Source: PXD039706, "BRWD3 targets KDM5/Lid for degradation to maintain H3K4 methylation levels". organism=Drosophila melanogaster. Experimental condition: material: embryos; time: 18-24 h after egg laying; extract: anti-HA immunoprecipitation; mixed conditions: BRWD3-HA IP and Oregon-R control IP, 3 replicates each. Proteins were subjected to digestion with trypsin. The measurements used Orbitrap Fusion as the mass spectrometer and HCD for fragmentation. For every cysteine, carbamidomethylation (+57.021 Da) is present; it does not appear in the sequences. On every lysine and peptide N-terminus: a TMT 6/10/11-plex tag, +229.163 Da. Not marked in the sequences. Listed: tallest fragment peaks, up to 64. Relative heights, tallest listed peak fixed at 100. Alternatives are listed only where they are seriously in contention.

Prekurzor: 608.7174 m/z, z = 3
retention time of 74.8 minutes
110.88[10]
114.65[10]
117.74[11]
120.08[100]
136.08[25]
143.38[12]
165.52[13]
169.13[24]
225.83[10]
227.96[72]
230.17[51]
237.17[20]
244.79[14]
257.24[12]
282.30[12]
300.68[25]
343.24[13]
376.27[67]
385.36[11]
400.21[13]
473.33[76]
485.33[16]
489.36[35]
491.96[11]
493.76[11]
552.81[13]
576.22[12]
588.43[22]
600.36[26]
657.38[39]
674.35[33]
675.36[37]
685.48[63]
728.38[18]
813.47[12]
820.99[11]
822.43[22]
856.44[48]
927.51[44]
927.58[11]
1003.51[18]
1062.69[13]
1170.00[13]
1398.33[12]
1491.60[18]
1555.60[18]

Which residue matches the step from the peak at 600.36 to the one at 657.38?
A difference of 57.02 is observed; it matches glycine (G), residue mass 57.02.

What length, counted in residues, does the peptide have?
13 amino acid residues.

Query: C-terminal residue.
K, that is, lysine.

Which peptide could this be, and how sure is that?
#1 EIQGVGNIVPVIK (prob. 0.99)

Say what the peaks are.
y1 = 376.27, y4 = 685.48, intact tag = 230.17, b7 = 927.51, b4 = 657.38, y2 = 489.36, b3 = 600.36, y3 = 588.43, b6 = 813.47

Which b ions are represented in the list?
b3, b4, b6 and b7.